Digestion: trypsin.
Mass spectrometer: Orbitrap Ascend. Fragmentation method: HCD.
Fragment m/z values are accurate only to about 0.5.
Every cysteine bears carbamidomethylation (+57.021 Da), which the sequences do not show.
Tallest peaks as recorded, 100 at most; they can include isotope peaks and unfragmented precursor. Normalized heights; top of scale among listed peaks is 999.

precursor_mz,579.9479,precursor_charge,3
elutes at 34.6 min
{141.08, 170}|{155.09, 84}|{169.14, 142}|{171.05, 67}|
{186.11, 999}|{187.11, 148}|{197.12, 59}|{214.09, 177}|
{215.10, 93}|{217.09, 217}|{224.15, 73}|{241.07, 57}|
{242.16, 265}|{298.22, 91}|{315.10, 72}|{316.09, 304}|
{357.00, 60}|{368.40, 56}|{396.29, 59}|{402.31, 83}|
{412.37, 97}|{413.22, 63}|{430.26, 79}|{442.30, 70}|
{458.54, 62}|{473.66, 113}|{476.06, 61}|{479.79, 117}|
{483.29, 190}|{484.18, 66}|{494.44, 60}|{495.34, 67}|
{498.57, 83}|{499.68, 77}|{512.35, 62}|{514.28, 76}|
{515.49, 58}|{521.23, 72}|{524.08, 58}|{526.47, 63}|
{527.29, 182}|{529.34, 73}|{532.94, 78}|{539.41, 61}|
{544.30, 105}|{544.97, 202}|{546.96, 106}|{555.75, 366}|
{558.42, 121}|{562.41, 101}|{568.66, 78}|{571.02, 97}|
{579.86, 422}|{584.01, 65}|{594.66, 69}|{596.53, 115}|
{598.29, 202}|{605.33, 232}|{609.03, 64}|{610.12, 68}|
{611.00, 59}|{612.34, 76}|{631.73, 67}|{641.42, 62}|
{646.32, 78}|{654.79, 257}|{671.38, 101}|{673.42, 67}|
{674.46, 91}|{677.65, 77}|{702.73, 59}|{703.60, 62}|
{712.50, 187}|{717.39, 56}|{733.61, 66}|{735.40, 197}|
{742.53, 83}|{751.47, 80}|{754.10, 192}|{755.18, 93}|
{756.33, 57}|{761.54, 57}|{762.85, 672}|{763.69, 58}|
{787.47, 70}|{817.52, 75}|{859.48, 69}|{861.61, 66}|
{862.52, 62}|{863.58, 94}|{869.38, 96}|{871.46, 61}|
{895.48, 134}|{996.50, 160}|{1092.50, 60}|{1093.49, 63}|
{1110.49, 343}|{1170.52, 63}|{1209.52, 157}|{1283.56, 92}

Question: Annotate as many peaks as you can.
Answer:
a2	186.11
y14²⁺	762.85
y10²⁺	555.75
y10	1110.49
y2	242.16
y12²⁺ or b12-H2O²⁺	654.79
y11²⁺	605.33
y6	598.29
y7	735.40
y5	483.29
y13²⁺	712.50
b2	214.09
y9	996.50
y11	1209.52
y8	895.48
y10-H2O²⁺	546.96
y4	412.37
b10²⁺	571.02
b3-NH3	298.22
y1	155.09
y9²⁺	498.57
b4	430.26
b5	529.34
y2-H2O	224.15
b3	315.10
y5 isotope	484.18
y10-NH3	1093.49
y10-H2O	1092.50
b2-NH3	197.12
y7-H2O	717.39

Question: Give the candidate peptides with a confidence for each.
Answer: NVTDVVNTCHDAGISK[+8.0142]
Estimated probability: 99%

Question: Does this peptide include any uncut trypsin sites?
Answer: There are none.